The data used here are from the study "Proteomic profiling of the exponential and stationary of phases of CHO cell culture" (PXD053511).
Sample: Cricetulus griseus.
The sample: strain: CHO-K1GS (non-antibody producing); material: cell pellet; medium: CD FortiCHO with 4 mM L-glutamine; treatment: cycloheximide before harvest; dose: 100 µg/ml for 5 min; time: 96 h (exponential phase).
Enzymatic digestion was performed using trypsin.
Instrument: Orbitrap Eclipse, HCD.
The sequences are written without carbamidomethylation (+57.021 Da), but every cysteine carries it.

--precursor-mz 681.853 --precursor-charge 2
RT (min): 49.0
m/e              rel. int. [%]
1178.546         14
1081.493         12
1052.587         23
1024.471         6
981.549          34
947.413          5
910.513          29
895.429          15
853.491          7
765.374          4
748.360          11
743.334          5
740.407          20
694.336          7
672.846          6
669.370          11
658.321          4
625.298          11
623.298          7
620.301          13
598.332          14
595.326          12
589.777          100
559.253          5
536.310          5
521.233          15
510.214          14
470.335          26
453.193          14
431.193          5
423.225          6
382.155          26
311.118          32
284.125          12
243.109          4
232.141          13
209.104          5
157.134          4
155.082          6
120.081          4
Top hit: (ac)-MHAAGLAAPAGTPR
Probability correct: 0.99
Modified residues: acetylation on the N-terminus
Chemical formula: C58H95N19O17S
Matched intensity: 47%
Residues whose order the peaks leave open: P9-R14
Fragment ions: 598.33 y6, 669.37 y7, 740.41 y8, 853.49 y9, 910.51 y10, 981.55 y11, 1052.59 y12, 595.33 y13++, 311.12 b2, 382.16 b3, 453.19 b4, 510.21 b5, 623.30 b6, 694.34 b7, 765.37 b8, 672.85 precursor-H2O++, 209.10 int(HA)